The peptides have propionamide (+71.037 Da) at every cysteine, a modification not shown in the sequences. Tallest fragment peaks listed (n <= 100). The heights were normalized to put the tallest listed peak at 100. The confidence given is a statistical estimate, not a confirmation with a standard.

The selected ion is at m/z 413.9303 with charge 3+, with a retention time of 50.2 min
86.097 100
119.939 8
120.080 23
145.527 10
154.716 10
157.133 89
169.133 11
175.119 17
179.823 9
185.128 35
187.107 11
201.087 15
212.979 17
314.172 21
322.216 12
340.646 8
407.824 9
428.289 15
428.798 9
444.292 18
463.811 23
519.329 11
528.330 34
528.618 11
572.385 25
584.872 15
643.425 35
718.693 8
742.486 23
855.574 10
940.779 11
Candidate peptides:
1. ALEALVAKGLVR 0.99
Modifications: none
Formula: C56H102N16O15
Error: -1.6 ppm
Share of listed intensity explained: 76%
Species: Bos taurus
Precursor neutral mass: 1238.769 Da
Marked peaks: 86.10 is immonium L/I | 157.13 is a2 | 175.12 is y1 | 185.13 is b2 | 201.09 is int(EA) | 314.17 is b3 | 322.22 is y6^2 | 428.29 is y8^2 | 444.29 is y4 | 463.81 is y9^2 | 519.33 is y10-18^2 | 528.33 is y10^2 | 572.39 is y5 | 584.87 is y11^2 | 643.43 is y6 | 742.49 is y7 | 855.57 is y8

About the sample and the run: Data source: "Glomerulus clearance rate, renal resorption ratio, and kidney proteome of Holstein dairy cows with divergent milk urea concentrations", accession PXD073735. Organism of origin: Bos taurus. Sample conditions: strain: German Holstein; material: kidney cortex and medulla; medium: total mixed ration, 15% crude protein. Proteins were cut into peptides with trypsin. The spectra were recorded on Q Exactive HF.